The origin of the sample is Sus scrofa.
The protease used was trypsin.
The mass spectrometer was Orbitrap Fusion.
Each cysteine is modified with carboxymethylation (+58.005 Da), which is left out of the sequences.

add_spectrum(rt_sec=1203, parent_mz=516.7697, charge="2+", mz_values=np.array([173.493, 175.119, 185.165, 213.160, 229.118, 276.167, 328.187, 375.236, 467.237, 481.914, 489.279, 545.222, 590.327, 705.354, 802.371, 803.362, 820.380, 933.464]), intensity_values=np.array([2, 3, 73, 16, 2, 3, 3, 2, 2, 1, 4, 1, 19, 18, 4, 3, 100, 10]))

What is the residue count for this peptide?
Residue count: 9.

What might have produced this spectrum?
#1 VIDDTNVTR (prob. 99%)

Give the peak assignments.
175.119 y1 +R; 276.167 y2 +T; 375.236 y3 +V; 489.279 y4 +N; 590.327 y5 +T; 705.354 y6 +D; 820.380 y7 +D; 933.464 y8 +I; 467.237 y8(2+); 213.160 b2 +VI; 328.187 b3 +D; 802.371 y7-H2O; 185.165 a2; 229.118 int. ID

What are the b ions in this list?
b2 and b3.

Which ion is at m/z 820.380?
The peak at m/z 820.380 comes from y7, that is, the last 7 residues (DDTNVTR), charge 1+.

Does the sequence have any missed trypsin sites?
The peptide contains none.

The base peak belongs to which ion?
Peak m/z 820.380 -> y7: the last 7 residues (DDTNVTR), charge 1+.